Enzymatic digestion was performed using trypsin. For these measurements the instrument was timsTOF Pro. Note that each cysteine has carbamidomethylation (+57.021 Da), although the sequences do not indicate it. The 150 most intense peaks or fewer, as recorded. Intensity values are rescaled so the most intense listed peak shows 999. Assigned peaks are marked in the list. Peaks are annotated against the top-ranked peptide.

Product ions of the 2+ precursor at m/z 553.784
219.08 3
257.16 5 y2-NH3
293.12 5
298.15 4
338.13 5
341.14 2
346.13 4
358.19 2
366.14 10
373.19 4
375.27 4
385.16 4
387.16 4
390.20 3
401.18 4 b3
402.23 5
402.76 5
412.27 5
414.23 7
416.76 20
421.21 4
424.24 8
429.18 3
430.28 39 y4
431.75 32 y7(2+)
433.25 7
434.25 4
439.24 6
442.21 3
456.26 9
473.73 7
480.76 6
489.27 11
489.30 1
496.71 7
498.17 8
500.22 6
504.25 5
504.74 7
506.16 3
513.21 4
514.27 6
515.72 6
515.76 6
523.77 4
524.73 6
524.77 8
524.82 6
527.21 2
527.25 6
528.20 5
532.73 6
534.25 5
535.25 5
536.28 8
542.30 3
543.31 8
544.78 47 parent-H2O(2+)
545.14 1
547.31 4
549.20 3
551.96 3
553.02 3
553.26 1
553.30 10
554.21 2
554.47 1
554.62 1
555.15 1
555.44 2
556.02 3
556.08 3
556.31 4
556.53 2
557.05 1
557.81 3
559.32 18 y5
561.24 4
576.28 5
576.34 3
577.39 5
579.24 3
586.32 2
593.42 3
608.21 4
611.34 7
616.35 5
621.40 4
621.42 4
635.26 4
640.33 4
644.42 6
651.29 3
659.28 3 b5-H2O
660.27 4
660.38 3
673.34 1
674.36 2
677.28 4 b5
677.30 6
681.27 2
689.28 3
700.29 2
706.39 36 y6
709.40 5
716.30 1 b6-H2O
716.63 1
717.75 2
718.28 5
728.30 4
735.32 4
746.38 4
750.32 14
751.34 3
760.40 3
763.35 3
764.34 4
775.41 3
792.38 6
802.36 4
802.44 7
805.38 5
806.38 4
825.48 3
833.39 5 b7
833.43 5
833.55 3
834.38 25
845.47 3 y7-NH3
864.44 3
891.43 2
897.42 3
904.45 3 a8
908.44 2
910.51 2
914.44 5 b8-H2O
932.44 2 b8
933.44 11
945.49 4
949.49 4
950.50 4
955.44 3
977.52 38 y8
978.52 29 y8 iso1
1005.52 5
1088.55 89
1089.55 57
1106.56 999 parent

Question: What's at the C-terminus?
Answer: Arginine (R)

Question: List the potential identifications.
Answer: EDRFEGVVR
Assignment confidence: confident, 99%
Competing matches: none in contention

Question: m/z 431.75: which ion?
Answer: The identity of the m/z 431.75 peak is y7(2+): the last 7 residues (RFEGVVR), charge 2+.

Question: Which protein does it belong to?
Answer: Alcohol dehydrogenase, zinc-containing (BruAb1_0864, Q57DQ4), residues 219 to 227.

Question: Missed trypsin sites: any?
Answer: Missed sites: 1, after R3.

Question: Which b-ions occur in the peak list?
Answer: b3, b5, b7 and b8.